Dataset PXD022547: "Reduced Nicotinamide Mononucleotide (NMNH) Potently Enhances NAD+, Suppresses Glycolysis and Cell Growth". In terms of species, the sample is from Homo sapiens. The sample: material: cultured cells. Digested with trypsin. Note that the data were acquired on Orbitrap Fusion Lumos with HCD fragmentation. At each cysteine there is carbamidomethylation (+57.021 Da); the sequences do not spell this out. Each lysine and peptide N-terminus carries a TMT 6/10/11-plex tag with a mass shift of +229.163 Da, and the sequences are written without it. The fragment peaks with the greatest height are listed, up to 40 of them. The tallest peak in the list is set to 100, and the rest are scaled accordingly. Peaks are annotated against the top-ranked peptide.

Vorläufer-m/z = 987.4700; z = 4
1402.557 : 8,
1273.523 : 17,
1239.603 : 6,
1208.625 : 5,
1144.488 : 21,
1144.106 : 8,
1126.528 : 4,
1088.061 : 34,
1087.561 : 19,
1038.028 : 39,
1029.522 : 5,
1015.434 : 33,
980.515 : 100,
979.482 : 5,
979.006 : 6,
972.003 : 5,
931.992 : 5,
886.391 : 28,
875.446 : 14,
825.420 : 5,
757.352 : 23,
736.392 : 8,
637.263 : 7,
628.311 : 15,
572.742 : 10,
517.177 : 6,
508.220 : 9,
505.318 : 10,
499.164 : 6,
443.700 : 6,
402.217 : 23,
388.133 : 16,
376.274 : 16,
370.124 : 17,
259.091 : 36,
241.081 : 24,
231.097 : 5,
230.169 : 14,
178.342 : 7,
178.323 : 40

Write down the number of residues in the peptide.
Number of residues: 29.

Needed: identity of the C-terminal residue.
Lysine (K).

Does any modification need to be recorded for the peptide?
None.

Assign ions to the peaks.
376.274: y1, 505.318: y2, 875.446: y12 2+, 931.992: y13 2+, 980.515: y14 2+, 1038.028: y15 2+, 1087.561: y16 2+, 1144.106: y17 2+, 1208.625: y18 2+, 402.217: b2, 628.311: b4, 757.352: b5, 886.391: b6, 1015.434: b7, 1144.488: b8, 1273.523: b9, 1402.557: b10, 972.003: y14-NH3 2+, 1029.522: y15-NH3 2+, 231.097: internal EE-CO, 241.081: internal EE-H2O, 259.091: internal EE, 370.124: internal EEE-H2O, 388.133: internal EEE, 517.177: internal EEEE, 230.169: intact tag, 1088.061: y16 2+ iso1

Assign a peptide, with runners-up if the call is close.
  GDPEEEEEEEEELVDPLTTVREQCEQLEK (confidence 0.99)

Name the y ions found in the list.
y1, y2, y12, y13, y14, y15, y16, y17 and y18.

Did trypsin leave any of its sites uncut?
Missed cleavage count: 1; located after R21.

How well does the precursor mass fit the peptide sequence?
Theory gives m/z 987.4714; the error is then -1.5 ppm.